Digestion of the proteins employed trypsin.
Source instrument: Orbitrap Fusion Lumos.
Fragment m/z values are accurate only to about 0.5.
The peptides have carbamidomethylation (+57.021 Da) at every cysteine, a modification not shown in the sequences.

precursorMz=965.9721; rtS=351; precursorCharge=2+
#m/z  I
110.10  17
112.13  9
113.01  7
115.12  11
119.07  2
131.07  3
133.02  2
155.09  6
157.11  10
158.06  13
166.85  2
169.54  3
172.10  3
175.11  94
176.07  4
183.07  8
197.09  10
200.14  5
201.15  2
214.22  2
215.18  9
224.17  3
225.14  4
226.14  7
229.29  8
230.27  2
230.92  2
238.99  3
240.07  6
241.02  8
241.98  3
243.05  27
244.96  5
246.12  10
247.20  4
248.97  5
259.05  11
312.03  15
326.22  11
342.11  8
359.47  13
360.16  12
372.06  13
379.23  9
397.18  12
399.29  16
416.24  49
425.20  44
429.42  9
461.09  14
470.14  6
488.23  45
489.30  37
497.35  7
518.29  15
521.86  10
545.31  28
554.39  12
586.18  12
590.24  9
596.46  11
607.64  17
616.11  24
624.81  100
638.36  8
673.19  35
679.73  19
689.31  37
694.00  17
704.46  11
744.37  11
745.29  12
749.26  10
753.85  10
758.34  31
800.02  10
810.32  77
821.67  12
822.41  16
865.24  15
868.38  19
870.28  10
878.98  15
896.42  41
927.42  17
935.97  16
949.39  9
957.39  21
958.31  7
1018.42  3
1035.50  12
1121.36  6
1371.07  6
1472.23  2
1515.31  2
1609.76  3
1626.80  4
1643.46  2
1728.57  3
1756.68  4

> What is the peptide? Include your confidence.
(pyro)-QAELEEGRPQHQEQLR
Reliability: 99%

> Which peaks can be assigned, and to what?
- 175.11: y1 +R
- 416.24: y3 +QL
- 545.31: y4 +E
- 673.19: y5 +Q
- 810.32: y6 +H
- 1035.50: y8 +PQ
- 518.29: y8(2+)
- 596.46: y9(2+) +R
- 624.81: y10(2+) +G
- 689.31: y11(2+) +E
- 753.85: y12(2+) +E
- 112.13: b1 +(pyro)-Q
- 183.07: b2 +A
- 312.03: b3 +E
- 425.20: b4 +L
- 896.42: b8
- 497.35: b9(2+) +P
- 1121.36: b10 +Q
- 694.00: b12(2+) +HQ
- 758.34: b13(2+) +E
- 822.41: b14(2+) +Q
- 1756.68: b15 +L
- 878.98: b15(2+)
- 157.11: y1-H2O
- 158.06: y1-NH3
- 399.29: y3-NH3
- 1018.42: y8-NH3
- 488.23: b9-H2O(2+)
- 1626.80: b14-NH3
- 155.09: a2
- 397.18: a4
- 868.38: a8
- 110.10: H immonium

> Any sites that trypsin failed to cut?
No.

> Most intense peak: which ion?
That's y10(2+) at m/z 624.81, in other words the last 10 residues (GRPQHQEQLR), charge 2+.

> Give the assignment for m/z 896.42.
The annotation at m/z 896.42 is b8, which stands for the first 8 residues (QAELEEGR), charge 1+.

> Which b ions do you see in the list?
b1, b2, b3, b4, b8, b9, b10, b12, b13, b14 and b15.